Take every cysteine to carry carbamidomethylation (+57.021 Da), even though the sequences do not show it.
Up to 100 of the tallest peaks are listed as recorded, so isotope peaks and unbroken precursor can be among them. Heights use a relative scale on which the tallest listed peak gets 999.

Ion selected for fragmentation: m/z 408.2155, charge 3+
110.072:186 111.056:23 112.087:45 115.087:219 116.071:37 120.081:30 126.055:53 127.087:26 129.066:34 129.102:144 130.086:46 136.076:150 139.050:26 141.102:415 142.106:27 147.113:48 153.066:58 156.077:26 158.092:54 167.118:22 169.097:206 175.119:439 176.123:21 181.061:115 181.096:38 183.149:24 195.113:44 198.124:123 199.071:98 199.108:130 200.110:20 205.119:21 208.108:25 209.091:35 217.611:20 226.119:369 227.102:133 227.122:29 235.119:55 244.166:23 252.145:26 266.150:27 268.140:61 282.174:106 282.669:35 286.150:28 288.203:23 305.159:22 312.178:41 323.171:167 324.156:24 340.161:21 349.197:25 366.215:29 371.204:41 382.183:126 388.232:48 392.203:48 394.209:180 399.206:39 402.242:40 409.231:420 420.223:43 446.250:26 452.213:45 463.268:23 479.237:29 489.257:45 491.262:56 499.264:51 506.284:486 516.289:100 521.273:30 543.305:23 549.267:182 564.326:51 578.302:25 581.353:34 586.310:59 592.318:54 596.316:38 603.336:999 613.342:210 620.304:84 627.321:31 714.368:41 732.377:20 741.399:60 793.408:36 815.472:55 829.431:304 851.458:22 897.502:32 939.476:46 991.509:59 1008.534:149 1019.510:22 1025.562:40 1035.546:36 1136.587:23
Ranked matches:
1. APPQPEPPPHR: 0.99
Chemical formula: C55H83N17O15 | Explained intensity: 60% | Bond coverage: 9 of 10 | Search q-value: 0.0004 | Precursor neutral mass: 1221.625 Da | Residues whose order the peaks leave open: A1-P2
Assigned peaks: imm H at 110.072, imm R-NH3 at 112.087, a2 at 141.102, a2 isotope at 142.106, y1-NH3 at 158.092, internal PP-CO at 167.118, b2 at 169.097, y1 at 175.119, y1 isotope at 176.123, internal PP at 195.113, internal PQ-CO at 198.124, internal PE-CO at 199.108, internal PE-CO isotope at 200.110, y3 2+ at 205.119, internal PE-H2O at 209.091, internal PQ at 226.119, internal PE at 227.102, internal PQ isotope at 227.122, internal PH at 235.119, b3 at 266.150, y2 at 312.178, internal PPQ at 323.171, internal PEP at 324.156, a4 at 366.215, y3-NH3 at 392.203, b4 at 394.209, internal PPQP at 420.223, internal PQPE at 452.213, a5 at 463.268, y4-NH3 at 489.257, b5 at 491.262, y4 at 506.284, internal PPQPE at 549.267, y5-NH3 at 586.310, y5 at 603.336, b6 at 620.304, y6-H2O at 714.368, y6 at 732.377, y7 at 829.431, y8-H2O at 939.476

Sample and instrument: Species in the dataset: Spodoptera frugiperda and Trichoplusia ni. Sample conditions: strain: Sf21; material: cells; extract: tryptic peptides, high pH reversed-phase prefractionated; method: MaxQuant Andromeda peak list, HCD FTMS. The proteins underwent trypsin digestion. Peaks come from MaxQuant's processed lists, in which most multiply charged fragments are given as 1+.